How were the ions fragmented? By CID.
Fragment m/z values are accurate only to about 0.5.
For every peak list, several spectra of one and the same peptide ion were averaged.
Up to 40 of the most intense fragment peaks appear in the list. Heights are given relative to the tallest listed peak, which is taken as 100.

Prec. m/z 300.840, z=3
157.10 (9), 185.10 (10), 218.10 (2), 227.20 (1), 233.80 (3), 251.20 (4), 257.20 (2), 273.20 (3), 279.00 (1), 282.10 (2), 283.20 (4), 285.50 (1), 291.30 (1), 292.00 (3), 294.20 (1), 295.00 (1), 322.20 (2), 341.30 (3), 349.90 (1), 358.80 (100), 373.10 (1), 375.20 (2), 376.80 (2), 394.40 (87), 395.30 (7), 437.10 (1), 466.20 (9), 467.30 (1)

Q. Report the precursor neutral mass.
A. Multiplying (m/z − 1.00728) by 3 gives a neutral mass of 899.498 Da.

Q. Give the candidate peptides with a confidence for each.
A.
- LALHYQR 90%

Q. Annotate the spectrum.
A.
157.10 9 a2 or y1-H2O
185.10 10 b2
218.10 2 n/a
227.20 1 n/a
233.80 3 n/a
251.20 4 n/a
257.20 2 n/a
273.20 3 n/a
279.00 1 n/a
282.10 2 n/a
283.20 4 n/a
285.50 1 n/a
291.30 1 n/a
292.00 3 n/a
294.20 1 n/a
295.00 1 n/a
322.20 2 n/a
341.30 3 n/a
349.90 1 n/a
358.80 100 y5^2+
373.10 1 n/a
375.20 2 n/a
376.80 2 n/a
394.40 87 y6^2+
395.30 7 n/a
437.10 1 n/a
466.20 9 y3
467.30 1 y3 isotope

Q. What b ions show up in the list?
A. b2.

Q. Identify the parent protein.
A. Signal recognition particle subunit SRP54 (srp54, P21565), residues 121 to 127.

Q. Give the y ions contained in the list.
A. y3, y5 and y6.